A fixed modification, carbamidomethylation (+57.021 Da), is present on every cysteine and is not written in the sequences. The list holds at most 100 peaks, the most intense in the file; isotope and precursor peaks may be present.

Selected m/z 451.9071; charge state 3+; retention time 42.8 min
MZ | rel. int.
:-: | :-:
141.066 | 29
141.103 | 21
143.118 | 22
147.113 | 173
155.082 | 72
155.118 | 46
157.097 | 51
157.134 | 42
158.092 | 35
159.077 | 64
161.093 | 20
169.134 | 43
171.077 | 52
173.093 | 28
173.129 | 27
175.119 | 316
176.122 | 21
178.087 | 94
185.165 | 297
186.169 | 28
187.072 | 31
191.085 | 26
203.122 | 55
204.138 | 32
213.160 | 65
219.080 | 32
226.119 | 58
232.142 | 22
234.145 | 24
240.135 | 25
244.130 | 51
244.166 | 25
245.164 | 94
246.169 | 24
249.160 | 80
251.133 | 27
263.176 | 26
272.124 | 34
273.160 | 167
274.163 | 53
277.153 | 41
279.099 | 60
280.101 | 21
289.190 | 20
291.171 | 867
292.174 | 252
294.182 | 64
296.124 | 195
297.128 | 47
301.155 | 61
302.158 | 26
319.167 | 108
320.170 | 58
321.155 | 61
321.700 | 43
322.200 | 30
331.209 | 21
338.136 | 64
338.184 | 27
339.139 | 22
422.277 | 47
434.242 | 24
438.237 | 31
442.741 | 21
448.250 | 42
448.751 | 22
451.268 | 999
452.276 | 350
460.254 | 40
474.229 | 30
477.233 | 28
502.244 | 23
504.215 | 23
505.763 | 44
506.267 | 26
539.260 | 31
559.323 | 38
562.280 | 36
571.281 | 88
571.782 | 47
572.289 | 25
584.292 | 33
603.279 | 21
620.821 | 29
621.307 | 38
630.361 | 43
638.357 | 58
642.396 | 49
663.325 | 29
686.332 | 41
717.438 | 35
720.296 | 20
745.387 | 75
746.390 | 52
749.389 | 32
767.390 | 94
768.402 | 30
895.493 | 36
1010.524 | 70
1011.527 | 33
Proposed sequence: LVMDKETDKFK
Match confidence: 0.99
Alternative assignments: -
Modifications: none
Elemental formula: C60H100N14O19S
Bonds covered: 9 of 10
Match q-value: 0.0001
Protein's organism: Bombyx mori
Measured neutral mass: 1352.699 Da
Peak annotations: 147.113 = y_1+ | 185.165 = a_2+ | 186.169 = a_2+ 13C | 213.160 = b_2+ | 277.153 = y_2-NH3+ | 294.182 = y_2+ | 422.277 = y_3+ | 448.250 = y_7++ | 448.751 = y_7++ 13C | 504.215 = int. MDKE | 505.763 = y_8++ | 506.267 = y_8++ 13C | 562.280 = y_9-H2O++ | 571.281 = y_9++ | 571.782 = y_9++ 13C | 572.289 = y_9++ 13C2 | 620.821 = y_10++ | 638.357 = y_5+ | 749.389 = y_6-H2O+ | 767.390 = y_6+ | 895.493 = y_7+ | 1010.524 = y_8+ | 1011.527 = y_8+ 13C
Looks chimeric with: GVDAVEVGR [z=2] - 157.097 = b_2+ | 175.119 = y_1+ | 232.142 = y_2+ | 272.124 = b_3+ | 331.209 = y_3+ | 460.254 = y_4+ | 559.323 = y_5+ | 630.361 = y_6+ | 745.387 = y_7+

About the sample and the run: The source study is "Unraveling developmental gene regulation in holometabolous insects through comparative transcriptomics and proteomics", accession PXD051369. The origin of the sample is Bombyx mori. Sample conditions: material: whole animal; time: egg, freshly laid (white); stage: egg. Digestion enzyme: trypsin. MS instrument: Orbitrap Exploris 480 | fragmentation: HCD.